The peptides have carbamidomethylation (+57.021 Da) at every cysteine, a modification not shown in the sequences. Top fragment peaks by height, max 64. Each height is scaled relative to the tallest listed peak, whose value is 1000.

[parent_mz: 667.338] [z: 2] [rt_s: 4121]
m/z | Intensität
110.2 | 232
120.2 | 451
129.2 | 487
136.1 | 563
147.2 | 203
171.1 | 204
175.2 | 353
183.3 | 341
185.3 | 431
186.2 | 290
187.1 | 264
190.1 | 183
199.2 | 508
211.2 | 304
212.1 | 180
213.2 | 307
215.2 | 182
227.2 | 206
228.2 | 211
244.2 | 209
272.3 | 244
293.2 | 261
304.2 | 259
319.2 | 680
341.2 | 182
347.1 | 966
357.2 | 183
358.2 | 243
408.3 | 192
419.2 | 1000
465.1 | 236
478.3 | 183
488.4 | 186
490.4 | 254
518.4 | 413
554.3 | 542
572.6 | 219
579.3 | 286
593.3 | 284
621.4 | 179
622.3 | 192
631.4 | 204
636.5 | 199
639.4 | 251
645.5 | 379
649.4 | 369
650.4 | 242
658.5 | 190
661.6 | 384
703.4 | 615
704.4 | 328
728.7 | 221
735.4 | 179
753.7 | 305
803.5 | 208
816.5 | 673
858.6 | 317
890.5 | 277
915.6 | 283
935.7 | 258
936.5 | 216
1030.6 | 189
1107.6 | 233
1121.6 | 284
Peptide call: [Delta:H(2)C(2)]-GGYDVLSQALER (prob. 85%)
Intensity explained: 27%
Bond coverage: 5 of 11
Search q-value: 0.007
Neutral mass: 1332.661 Da
Ions assigned:
b4: 419.2
y7: 816.5
y6: 703.4
immonium Y: 136.1
b5: 518.4
y1: 175.2
y6 iso1: 704.4
y8: 915.6
b3 or y2: 304.2
a5: 490.4
b6: 631.4
precursor-H2O 2+: 658.5
y9 or b10: 1030.6
y4: 488.4

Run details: Source organism: Salmonella phage SPN3US. Recorded for this sample: material: cells; medium: M9CA medium with glucose. The proteins underwent trypsin digestion. Instrument | Orbitrap Fusion Lumos. Expect fragment mass errors of up to 0.5 m/z.